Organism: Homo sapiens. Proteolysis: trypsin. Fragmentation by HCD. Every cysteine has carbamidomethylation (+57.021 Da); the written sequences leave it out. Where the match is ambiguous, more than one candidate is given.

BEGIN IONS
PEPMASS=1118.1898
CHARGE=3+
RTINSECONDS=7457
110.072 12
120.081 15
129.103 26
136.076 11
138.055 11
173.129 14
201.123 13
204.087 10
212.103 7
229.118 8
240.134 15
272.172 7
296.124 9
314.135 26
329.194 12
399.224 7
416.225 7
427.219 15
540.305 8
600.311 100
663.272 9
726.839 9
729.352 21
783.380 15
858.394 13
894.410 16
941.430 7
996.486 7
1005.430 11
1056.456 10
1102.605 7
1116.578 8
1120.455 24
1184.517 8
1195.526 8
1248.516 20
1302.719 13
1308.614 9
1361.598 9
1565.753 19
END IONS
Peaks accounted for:
201.12  internal-DL-CO
229.12  internal-DL
240.13  b2-H2O
272.17  y2
296.12  internal-PTD-H2O
314.14  internal-PTD
329.19  y3
416.23  y4
427.22  internal-LPTD
540.31  internal-PTDLL
600.31  y6
726.84  b13 2+
729.35  y7
783.38  b14 2+
858.39  y8
894.41  y16 2+
941.43  y9-CH4SO
996.49  b18 2+
1005.43  y9
1056.46  y10-CH4SO
1120.46  y10
1184.52  y11-CH4SO
1248.52  y11
1361.60  y12
1565.75  b14
Best candidate: KEPPSGPLQEMEELPTDLLQDM[Oxidation]EEPSSGPR
Estimated confidence: good
Also possible: none in contention
Monoisotopic mass: 3351.5487 Da
Error: -0.3 ppm
Explained intensity: 71%
Bond coverage: 12 of 29
Protein: Retrotransposon-like protein 1 (RTL1, A6NKG5)
Residues: 56-85
Organism: Homo sapiens